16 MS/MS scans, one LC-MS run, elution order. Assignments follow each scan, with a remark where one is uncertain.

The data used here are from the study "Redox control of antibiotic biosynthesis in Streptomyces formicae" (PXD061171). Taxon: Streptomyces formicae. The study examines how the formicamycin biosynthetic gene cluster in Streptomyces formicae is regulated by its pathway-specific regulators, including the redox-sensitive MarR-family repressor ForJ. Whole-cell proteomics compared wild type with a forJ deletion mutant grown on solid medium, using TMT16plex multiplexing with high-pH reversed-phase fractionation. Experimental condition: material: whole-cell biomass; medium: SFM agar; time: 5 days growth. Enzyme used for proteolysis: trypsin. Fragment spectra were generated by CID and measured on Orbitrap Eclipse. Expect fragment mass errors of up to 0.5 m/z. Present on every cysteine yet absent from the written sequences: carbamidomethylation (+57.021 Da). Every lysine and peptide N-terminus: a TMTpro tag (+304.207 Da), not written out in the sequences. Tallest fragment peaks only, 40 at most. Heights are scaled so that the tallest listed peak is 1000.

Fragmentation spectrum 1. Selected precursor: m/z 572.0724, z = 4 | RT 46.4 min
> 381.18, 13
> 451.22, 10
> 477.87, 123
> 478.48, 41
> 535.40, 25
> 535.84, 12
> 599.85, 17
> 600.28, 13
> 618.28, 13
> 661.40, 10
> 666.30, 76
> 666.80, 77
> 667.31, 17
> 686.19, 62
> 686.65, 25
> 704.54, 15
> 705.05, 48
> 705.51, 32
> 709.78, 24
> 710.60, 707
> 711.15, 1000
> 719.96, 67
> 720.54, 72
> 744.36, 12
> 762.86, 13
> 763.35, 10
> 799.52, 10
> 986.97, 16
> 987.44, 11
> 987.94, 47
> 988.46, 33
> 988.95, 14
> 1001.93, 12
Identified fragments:
477.87 y3^2
666.30 b8^2
Possible peptides:
- NRGEYYEDAKK, probability 90%

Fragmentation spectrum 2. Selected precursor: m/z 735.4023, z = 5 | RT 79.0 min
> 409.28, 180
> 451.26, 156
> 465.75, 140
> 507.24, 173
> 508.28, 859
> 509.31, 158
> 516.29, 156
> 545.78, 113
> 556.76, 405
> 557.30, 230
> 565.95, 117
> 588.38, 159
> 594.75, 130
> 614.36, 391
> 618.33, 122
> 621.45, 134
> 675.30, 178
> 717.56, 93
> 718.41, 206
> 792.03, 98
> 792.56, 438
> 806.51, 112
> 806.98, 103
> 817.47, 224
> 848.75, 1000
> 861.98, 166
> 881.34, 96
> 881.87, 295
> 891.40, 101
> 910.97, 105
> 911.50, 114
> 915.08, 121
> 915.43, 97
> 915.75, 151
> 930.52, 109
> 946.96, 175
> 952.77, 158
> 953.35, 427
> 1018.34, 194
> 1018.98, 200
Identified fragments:
451.26 y1
508.28 y2
621.45 y3
545.78 y8^2
848.75 y20^3
718.41 b4
817.47 b5
930.52 b6
910.97 b15^2
946.96 b16^2 or y23-H2O^3
509.31 y2 isotope
Possible peptides:
- VENAVITVDYNGAGLAGDKSPDAGELGK, probability 90%

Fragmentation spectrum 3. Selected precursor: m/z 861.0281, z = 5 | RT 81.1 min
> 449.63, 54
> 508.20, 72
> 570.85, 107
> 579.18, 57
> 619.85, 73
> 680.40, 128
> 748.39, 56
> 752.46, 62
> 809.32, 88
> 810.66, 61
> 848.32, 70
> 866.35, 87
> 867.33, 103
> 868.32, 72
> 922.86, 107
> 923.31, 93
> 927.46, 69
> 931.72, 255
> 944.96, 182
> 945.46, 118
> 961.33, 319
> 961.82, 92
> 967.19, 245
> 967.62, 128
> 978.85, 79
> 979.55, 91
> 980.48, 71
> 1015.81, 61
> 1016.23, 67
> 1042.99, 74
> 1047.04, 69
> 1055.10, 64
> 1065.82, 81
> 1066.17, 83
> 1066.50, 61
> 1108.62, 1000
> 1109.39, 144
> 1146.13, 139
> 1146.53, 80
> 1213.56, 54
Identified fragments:
508.20 y4
579.18 y5
680.40 y6
809.32 y7
866.35 y8
979.55 y9
619.85 b9^2
748.39 b12^2
1065.82 b25^3
1108.62 b26^3
1146.13 b27^3
848.32 y8-H2O
1146.53 y11-H2O
961.33 b22^3 or y9-H2O
980.48 y9 isotope
Possible peptides:
- GGQGFFLQVEGASIDKQDHAADPCGQIGETAAFDR, probability 90%

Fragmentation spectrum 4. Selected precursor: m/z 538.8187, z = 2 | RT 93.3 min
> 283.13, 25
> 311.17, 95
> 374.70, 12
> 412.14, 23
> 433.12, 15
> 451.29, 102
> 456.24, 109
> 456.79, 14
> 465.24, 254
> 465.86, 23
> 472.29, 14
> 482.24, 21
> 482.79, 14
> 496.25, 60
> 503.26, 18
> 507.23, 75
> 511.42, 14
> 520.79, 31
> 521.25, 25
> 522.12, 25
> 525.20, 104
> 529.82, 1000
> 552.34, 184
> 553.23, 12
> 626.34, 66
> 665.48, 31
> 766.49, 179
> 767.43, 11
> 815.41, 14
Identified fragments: none made
Possible peptides: no reliable match

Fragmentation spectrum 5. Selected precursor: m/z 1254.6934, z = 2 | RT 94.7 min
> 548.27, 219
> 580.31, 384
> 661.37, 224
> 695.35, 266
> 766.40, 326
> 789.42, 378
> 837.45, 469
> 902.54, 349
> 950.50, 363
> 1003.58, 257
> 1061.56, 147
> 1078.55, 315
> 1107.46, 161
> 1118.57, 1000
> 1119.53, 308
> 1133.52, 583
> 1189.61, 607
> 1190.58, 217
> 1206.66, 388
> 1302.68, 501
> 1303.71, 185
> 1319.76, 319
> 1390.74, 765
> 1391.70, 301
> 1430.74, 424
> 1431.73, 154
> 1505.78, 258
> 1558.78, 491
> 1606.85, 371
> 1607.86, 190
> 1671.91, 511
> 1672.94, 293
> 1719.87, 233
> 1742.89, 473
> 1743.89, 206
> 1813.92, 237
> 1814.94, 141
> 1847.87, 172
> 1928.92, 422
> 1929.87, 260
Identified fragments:
580.31 y2
695.35 y3
766.40 y4
837.45 y5
950.50 y6
1078.55 y7
1206.66 y8
1319.76 y9
1390.74 y10
1505.78 y11
1606.85 y12
1719.87 y13
1847.87 y14
548.27 b3
661.37 b4
789.42 b5
902.54 b6
1003.58 b7
1118.57 b8
1189.61 b9
1302.68 b10
1430.74 b11
1558.78 b12
1671.91 b13
1742.89 b14
1813.92 b15
1928.92 b16
1061.56 y7-NH3
1119.53 b8 isotope
1190.58 b9 isotope
1303.71 b10 isotope
1391.70 y10 isotope
1431.73 b11 isotope
1607.86 y12 isotope
1672.94 b13 isotope
1743.89 b14 isotope
1814.94 b15 isotope
1929.87 b16 isotope
Possible peptides:
- GGEIQLTDALQQLAADEK, probability 99%

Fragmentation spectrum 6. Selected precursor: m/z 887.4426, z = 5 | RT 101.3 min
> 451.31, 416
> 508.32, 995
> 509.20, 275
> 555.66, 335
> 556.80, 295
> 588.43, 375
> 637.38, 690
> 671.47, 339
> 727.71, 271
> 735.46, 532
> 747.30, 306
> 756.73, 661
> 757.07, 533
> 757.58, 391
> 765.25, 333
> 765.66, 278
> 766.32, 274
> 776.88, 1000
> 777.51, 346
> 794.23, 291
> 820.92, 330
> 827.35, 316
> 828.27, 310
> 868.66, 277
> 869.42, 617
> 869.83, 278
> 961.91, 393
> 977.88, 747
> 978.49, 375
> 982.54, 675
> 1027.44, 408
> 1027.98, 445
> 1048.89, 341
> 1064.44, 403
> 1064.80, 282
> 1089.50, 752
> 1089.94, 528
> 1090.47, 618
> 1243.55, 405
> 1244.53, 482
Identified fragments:
451.31 y1
508.32 y2
637.38 y3
1089.50 y17^2
588.43 b3
735.46 b4
1243.55 b8
727.71 b10^2
509.20 y2 isotope
Possible peptides:
- GILFYTEDPIVSSDIVSDPASCTFDSSLTM(+15.99)VQEGK, probability 90%

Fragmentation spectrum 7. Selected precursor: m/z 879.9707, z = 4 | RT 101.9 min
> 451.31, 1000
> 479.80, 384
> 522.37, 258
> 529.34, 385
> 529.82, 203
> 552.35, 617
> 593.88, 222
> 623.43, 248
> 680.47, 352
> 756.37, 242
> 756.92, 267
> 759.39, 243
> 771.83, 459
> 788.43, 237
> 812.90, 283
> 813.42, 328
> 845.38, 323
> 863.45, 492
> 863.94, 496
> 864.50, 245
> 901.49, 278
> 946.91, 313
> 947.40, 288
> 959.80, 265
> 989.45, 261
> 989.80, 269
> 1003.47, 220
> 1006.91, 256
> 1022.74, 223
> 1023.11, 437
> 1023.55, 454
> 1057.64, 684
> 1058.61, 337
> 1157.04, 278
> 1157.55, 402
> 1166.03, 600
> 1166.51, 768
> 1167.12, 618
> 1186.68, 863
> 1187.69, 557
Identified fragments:
451.31 y1
552.35 y2
623.43 y3
680.47 y4
946.91 y15^2
1003.47 y16^2
1166.51 y19^2
788.43 b5
901.49 b6
1057.64 b8
1186.68 b9
593.88 b9^2
863.94 b14^2
1157.04 y19-H2O^2
1058.61 b8 isotope
1187.69 b9 isotope
Possible peptides:
- GVVDILGVEPEVITGDQEAEFSFTGATK, probability 90%

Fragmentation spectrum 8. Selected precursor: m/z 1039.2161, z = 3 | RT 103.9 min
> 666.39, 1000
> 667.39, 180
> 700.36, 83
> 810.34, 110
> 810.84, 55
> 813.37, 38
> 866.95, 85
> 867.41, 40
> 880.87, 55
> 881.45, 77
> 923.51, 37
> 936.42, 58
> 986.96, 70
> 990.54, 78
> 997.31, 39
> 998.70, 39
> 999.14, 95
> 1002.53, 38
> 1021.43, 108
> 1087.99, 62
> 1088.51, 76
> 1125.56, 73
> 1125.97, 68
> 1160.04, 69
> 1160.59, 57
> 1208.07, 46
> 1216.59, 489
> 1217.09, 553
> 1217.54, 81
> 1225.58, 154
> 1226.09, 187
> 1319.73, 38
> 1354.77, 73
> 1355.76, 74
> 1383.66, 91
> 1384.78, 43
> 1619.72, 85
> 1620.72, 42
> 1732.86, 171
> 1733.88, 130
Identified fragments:
666.39 y6
923.51 y9
1383.66 y13
1319.73 b10
1619.72 b12
810.34 b12^2
1732.86 b13
866.95 b13^2
1125.56 b18^2
1226.09 b20^2
1087.99 b17-H2O^2
1160.04 b19-H2O^2
1217.09 b20-H2O^2
667.39 y6 isotope
1384.78 y13 isotope
1620.72 b12 isotope
1733.88 b13 isotope
Possible peptides:
- DGSQASEQVLNWLPYSLGSIPPTVPR, probability 60%
- none of these, probability 40%

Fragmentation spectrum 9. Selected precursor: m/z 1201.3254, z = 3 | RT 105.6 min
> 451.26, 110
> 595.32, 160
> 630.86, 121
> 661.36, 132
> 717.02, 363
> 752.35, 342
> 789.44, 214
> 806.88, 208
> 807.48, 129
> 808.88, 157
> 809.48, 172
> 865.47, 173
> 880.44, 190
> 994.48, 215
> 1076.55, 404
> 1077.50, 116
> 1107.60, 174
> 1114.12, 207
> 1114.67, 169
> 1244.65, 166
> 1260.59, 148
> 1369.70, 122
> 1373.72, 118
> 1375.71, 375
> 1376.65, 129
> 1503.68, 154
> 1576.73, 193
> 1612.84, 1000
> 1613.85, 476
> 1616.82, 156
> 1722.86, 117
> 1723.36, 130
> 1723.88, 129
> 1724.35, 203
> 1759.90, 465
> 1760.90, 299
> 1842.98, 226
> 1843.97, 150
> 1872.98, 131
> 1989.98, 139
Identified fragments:
451.26 y1
865.47 y5
994.48 y6
1107.60 y7
1244.65 y8
1373.72 y9
1612.84 y12
806.88 y12^2
1759.90 y13
1872.98 y14
1114.12 y18^2
661.36 b3
789.44 b4
1076.55 b7
595.32 b8^2
1260.59 b9
630.86 b9^2
1375.71 b10
717.02 b11^2
1503.68 b12
752.35 b12^2
1616.82 b13
808.88 b13^2
1842.98 b15
1989.98 b16
1369.70 b23^2
1576.73 b27^2
1077.50 b7 isotope
1376.65 b10 isotope
1613.85 y12 isotope
1760.90 y13 isotope
1843.97 b15 isotope
Possible peptides:
- NLEQTGEIADGALLIFPAAEHLEETALK, probability 99%

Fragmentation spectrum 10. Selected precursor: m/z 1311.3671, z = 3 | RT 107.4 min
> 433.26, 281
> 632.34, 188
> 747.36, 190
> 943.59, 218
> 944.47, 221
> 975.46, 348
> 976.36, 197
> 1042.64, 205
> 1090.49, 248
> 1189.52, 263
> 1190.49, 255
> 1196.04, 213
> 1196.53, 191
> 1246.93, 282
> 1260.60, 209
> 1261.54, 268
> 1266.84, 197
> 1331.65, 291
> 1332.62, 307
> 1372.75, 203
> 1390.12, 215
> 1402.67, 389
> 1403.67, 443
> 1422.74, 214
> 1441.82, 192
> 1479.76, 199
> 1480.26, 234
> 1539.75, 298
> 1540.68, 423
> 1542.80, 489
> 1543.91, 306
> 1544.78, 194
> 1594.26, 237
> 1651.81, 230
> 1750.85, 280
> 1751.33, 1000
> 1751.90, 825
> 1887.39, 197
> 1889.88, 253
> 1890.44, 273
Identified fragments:
632.34 y5
747.36 y6
975.46 y8
1090.49 y9
1189.52 y10
1260.60 y11
1331.65 y12
1402.67 y13
1539.75 y14
1196.04 y22^2
1750.85 y34^2
433.26 b1
943.59 b6
1042.64 b7
1441.82 b12
1542.80 b13
1372.75 b25^2
1479.76 b27^2
976.36 y8 isotope
1543.91 b13 isotope
Possible peptides:
- QPWAGVVLSGAATPVQLVSNLHAAAVDLDDEQVTR, probability 90%

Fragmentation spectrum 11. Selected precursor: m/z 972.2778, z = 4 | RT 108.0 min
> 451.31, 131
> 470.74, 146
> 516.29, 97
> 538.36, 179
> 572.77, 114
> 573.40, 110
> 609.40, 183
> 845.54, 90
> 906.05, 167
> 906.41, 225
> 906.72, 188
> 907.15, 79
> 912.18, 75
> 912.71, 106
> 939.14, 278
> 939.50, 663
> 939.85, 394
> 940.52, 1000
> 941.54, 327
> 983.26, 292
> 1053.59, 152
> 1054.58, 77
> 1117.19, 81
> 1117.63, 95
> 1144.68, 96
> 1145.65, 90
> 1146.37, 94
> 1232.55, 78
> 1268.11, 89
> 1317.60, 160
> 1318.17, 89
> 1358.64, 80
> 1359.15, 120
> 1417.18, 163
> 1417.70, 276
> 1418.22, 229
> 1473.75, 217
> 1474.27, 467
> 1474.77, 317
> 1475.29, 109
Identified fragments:
451.31 y1
538.36 y2
609.40 y3
940.52 y6
470.74 y6^2
1053.59 y7
983.26 y16^2
516.29 b6^2
1144.68 b7
1232.55 b18^2
1268.11 b19^2
1317.60 b20^2
1417.70 b22^2
1474.27 b23^2
1359.15 b21-NH3^2 or b21-H2O^2
941.54 y6 isotope
1054.58 y7 isotope
Possible peptides:
- ELANWLIPDWELHPESVEAVTVLPSFASK, probability 90%

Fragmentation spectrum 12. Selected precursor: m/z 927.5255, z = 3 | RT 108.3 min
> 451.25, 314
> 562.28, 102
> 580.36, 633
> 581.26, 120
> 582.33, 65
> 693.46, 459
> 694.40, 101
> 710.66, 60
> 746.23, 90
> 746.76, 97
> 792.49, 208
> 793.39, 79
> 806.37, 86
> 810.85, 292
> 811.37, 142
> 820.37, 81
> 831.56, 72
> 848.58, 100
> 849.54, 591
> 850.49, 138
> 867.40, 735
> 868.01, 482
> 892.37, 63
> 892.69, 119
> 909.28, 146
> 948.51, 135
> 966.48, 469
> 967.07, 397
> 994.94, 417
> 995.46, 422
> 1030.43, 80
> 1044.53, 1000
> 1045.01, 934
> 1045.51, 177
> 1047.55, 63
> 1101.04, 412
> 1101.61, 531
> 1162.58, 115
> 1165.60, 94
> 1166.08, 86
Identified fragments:
451.25 y1
580.36 y2
693.46 y3
792.49 y4
849.54 y5
1047.55 y7
820.37 b4
1162.58 b8
710.66 b10^2
746.76 b11^2
810.85 b12^2
867.40 b13^2
966.48 b15^2
995.46 b16^2
1044.53 b17^2
1101.04 b18^2
1165.60 b19^2
562.28 y2-H2O
831.56 y5-H2O
948.51 y6 or a6
581.26 y2 isotope
694.40 y3 isotope
793.39 y4 isotope
850.49 y5 isotope
Possible peptides:
- LICEVGSVEEAEIVVGVLEK, probability 99%

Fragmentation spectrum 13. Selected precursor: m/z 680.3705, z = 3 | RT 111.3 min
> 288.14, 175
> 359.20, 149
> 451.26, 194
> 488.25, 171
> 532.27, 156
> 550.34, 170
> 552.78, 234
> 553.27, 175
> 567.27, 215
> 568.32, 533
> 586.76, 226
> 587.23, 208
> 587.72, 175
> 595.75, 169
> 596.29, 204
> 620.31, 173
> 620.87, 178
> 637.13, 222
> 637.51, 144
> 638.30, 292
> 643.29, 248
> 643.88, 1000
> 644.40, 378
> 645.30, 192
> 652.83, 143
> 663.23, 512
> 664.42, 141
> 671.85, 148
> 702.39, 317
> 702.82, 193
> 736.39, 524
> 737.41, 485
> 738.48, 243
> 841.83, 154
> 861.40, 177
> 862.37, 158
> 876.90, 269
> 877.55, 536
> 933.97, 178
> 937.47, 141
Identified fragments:
288.14 y2
359.20 y3
637.13 y5
736.39 y6
861.40 b6
552.78 b8^2
596.29 b9^2
652.83 b10^2
702.39 b11^2
876.90 b14^2
620.31 y5-NH3
643.29 b4-H2O or b10-H2O^2
Possible peptides:
- GALDAELESLVDYALR, probability 90%

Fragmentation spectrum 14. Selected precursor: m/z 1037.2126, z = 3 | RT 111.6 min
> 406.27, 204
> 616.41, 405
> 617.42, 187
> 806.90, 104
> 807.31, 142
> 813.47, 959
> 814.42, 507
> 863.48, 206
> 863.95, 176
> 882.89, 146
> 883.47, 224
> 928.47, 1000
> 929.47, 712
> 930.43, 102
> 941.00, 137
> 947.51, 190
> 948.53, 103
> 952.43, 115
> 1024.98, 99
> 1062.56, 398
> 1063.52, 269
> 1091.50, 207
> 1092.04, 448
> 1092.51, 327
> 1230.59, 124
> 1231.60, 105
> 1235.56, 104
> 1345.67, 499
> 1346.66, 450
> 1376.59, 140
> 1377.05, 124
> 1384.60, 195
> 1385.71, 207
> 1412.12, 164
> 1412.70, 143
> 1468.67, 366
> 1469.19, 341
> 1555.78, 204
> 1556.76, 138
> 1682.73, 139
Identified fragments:
813.47 y7
928.47 y8
1384.60 y12
883.47 y16^2
1024.98 y19^2
406.27 b1
616.41 b3
947.51 b6
1062.56 b7
1230.59 b9
1345.67 b10
1555.78 b12
807.31 b13^2
863.48 b14^2
1092.04 b18^2
1376.59 b23^2
1412.12 b24^2
1468.67 b25^2
617.42 b3 isotope
814.42 y7 isotope
929.47 y8 isotope
948.53 b6 isotope
1063.52 b7 isotope
1231.60 b9 isotope
1346.66 b10 isotope
1385.71 y12 isotope
1556.76 b12 isotope
Possible peptides:
- TPLPSFDPADPLGIDDLLDPEDLAIR, probability 90%

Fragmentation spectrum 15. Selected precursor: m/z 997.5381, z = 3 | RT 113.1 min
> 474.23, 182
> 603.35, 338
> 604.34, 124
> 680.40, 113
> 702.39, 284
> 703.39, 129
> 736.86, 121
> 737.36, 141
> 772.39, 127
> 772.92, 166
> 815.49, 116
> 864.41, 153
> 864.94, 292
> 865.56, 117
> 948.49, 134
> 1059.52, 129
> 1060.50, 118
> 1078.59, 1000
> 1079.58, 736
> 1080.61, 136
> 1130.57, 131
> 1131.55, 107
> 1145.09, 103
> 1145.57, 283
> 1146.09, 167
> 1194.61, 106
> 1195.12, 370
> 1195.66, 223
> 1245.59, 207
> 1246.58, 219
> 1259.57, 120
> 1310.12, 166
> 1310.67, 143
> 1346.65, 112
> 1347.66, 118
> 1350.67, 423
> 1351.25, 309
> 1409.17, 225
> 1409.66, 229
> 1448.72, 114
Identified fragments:
474.23 y4
603.35 y5
702.39 y6
815.49 y7
1059.52 y9
1130.57 y10
1245.59 y11
1346.65 y12
1078.59 b8
680.40 b11^2
736.86 b12^2
772.92 b13^2
1145.57 b20^2
1195.12 b21^2
1259.57 b22^2
1310.12 b23^2
1409.17 b25^2
864.41 b15-H2O^2
1350.67 b24-H2O^2
604.34 y5 isotope
703.39 y6 isotope
1079.58 b8 isotope
1131.55 y10 isotope
1347.66 y12 isotope
Possible peptides:
- QFGGVDAVPIALATTDADEIVETVVR, probability 90%

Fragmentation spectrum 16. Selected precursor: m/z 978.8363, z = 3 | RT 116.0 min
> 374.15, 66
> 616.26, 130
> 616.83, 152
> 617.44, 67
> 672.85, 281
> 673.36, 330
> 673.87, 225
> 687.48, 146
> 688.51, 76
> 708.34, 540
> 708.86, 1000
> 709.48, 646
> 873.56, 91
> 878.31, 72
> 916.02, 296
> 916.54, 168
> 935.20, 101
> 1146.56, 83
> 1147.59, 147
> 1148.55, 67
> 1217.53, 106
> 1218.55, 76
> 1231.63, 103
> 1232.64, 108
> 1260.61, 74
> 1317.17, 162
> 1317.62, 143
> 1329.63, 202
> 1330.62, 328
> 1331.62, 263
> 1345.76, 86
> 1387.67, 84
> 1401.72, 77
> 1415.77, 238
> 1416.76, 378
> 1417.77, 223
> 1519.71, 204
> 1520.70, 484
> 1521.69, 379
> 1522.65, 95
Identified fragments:
1146.56 y11
1519.71 y14
687.48 b4
873.56 b6
1231.63 b10
672.85 b11^2
1415.77 b12
708.34 b12^2
1401.72 b25^2
688.51 b4 isotope
Possible peptides:
- LVGLGEGADDLAPFEPEAFVDALIGD, probability 60%
- none of these, probability 40%